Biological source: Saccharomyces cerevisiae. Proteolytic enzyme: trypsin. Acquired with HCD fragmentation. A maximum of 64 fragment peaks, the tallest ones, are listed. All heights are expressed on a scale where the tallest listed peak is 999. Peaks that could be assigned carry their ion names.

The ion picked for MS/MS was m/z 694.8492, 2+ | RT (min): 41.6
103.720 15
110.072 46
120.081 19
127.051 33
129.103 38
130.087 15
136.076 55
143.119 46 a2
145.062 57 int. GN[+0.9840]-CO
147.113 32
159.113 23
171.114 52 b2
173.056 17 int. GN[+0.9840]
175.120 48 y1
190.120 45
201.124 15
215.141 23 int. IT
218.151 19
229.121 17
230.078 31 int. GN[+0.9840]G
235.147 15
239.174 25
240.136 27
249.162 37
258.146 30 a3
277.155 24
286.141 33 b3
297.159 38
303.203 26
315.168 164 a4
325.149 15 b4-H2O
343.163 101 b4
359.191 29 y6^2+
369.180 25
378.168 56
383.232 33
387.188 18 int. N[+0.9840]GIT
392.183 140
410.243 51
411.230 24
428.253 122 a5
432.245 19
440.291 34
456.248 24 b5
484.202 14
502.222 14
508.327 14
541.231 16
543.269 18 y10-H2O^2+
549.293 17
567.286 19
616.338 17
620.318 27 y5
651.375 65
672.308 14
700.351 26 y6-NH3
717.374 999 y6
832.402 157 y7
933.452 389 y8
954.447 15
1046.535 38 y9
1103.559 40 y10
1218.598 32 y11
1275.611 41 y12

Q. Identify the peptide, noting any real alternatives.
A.
1. LGN[+0.9840]GITDPSMNIR, confident

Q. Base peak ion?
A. The ion y6 gives the peak at m/z 717.374; it corresponds to the last 6 residues (PSMNIR), charge 1+.

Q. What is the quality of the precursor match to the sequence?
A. Referenced to the computed m/z of 694.8456, the error is +5.2 ppm.

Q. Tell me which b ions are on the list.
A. b2, b3, b4 and b5.

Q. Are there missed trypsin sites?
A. No.